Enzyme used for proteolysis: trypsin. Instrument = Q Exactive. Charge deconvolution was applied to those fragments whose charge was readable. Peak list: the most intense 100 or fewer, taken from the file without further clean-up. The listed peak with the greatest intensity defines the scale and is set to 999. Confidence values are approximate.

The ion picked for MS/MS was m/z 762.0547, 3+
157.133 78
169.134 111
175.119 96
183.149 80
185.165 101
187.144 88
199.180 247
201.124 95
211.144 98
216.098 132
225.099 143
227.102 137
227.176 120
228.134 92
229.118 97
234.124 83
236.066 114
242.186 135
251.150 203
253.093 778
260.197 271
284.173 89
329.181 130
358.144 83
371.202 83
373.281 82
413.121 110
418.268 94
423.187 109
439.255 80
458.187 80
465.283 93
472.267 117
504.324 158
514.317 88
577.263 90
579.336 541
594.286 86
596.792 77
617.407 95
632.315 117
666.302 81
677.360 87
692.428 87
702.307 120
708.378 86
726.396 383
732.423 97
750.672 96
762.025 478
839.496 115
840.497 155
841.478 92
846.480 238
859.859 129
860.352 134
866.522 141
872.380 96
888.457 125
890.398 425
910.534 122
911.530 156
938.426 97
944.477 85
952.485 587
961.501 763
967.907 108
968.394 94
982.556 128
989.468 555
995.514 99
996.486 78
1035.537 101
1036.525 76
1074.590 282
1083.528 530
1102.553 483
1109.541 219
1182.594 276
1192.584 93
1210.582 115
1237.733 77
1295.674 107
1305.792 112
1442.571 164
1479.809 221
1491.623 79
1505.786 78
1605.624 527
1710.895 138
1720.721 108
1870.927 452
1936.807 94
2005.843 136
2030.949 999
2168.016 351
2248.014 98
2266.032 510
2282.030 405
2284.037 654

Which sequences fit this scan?
LHSQLFPEMVLVEENFSHK
Certainty: confident, 99%
Other contenders: nothing close

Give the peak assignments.
952.485 = b(8), 989.468 = y(8), 1083.528 = b(9), 1102.553 = y(9), 890.398 = y(7), 726.396 = b(6), 1182.594 = b(10), 251.150 = b(2), 329.181 = internal SQL, 632.315 = y(5), 1295.674 = b(11), 872.380 = y(7)-18, 284.173 = y(2), 708.378 = b(6)-18, 371.202 = y(3), 358.144 = internal PEM, 1505.786 = b(13)-18

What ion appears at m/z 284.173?
The peak at m/z 284.173 belongs to y(2), i.e. the last 2 residues (HK), charge 1+.

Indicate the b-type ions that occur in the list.
b2, b6, b8, b9, b10 and b11.

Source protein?
Gamma-glutamyltransferase (NEMVEDRAFT_v1g100407, A7S179), residues 495 to 513.